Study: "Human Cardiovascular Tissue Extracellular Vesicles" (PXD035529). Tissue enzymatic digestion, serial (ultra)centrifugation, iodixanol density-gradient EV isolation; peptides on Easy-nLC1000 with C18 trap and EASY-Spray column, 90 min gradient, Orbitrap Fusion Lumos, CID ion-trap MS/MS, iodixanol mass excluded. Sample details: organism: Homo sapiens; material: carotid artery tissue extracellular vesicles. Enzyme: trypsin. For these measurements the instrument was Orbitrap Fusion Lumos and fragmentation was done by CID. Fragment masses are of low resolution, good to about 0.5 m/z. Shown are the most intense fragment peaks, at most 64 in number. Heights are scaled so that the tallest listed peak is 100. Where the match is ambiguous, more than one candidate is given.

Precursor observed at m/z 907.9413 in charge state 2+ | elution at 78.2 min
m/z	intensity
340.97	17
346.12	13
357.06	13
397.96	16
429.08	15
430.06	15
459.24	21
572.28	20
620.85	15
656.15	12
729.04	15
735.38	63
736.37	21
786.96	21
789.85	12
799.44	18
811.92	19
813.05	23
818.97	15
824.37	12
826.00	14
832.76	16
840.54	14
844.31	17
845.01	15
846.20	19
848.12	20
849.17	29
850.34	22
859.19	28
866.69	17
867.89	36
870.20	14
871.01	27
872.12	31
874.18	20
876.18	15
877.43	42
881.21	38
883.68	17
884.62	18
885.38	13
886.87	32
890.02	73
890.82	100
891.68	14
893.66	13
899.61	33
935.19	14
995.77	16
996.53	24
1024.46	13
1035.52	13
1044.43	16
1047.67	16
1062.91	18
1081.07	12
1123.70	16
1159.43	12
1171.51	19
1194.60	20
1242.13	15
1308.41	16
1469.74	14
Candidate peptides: {"W(diox)GTDEAQFIYILGNR": "probable"}
Modifications: dioxidation on W1 | Monoisotopic mass: 1813.8635 Da | Precursor mass error: +2.5 ppm | Intensity explained: 14% | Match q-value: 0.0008 | Protein: Annexin A6 (ANXA6, P08133) | Protein's organism: Homo sapiens | Measured neutral mass: 1813.868 Da | Residues whose order the peaks leave open: W1-E5, Q7-I9, G13-R15
Matched peaks: 346.12 = y3, 459.24 = y4, 572.28 = y5, 735.38 = y6, 1123.70 = y9, 1194.60 = y10, 1469.74 = b12, 736.37 = y6 iso1